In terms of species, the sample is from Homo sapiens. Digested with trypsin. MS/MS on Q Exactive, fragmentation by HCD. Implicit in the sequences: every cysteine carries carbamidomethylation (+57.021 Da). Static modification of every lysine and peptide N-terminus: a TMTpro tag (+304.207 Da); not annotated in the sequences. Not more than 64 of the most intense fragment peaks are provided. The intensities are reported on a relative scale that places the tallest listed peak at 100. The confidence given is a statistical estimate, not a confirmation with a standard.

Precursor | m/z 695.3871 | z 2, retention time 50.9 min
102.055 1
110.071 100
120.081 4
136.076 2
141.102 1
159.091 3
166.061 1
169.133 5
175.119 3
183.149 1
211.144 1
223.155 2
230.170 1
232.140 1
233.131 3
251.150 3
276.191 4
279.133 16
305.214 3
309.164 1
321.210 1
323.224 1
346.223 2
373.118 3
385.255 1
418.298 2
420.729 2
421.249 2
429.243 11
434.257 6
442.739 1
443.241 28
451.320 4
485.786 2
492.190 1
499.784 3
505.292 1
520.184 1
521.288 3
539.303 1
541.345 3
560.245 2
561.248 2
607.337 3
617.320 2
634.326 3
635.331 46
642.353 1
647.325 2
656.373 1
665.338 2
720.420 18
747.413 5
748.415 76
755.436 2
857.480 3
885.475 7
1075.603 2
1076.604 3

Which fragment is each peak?
279.13: y2, 434.26: b1, 521.29: b2, 635.33: b3, 748.42: b4, 885.48: b5, 443.24: b5^2, 499.78: b6^2, 617.32: b3-H2O, 607.34: a3, 720.42: a4, 857.48: a5, 183.15: int IP-CO, 211.14: int IP, 223.16: int IH-CO, 251.15: int IH, 102.06: imm(E), 110.07: imm(H), 136.08: imm(Y), 305.21: cleaved tag

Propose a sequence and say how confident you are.
ESNIHLIPY (very high)